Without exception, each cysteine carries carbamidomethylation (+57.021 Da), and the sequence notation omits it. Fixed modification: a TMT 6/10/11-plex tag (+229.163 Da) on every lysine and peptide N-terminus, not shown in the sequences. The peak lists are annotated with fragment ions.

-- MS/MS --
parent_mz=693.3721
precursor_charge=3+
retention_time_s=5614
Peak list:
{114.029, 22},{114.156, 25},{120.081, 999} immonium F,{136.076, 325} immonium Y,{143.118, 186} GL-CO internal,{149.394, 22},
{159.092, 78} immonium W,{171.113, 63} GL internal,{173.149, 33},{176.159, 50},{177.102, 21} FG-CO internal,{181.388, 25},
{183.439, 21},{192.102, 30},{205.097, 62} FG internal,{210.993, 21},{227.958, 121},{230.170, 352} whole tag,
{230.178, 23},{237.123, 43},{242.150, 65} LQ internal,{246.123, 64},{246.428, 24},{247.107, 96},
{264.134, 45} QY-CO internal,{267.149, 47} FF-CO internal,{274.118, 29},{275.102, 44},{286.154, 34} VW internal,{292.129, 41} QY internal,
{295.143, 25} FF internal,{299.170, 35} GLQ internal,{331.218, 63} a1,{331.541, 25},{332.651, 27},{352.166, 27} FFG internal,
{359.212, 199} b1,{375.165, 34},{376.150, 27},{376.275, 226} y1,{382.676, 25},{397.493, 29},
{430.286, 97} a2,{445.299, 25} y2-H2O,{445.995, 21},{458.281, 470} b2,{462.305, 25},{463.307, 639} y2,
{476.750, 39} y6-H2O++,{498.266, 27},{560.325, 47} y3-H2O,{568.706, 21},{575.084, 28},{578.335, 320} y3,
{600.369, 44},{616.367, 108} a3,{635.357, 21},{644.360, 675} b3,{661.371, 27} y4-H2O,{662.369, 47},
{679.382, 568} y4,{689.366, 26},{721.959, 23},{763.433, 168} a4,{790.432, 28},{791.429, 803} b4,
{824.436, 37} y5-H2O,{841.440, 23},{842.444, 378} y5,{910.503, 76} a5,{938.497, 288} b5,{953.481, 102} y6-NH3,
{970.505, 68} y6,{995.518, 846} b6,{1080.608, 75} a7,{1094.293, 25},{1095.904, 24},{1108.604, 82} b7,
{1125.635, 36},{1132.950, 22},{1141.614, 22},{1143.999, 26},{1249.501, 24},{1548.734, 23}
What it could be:
#1 EVWFFGLQYTDSK - 99%
Chemical formula: C94[13C]8H146N18[15N]2O26 | Mass error: +0.9 ppm | Bond coverage: 12 of 12 | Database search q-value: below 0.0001 | Observed mass: 2077.094 Da

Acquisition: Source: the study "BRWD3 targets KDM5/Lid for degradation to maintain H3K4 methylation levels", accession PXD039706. organism=Drosophila melanogaster. enzyme=trypsin. Which instrument and fragmentation? Orbitrap Fusion and HCD.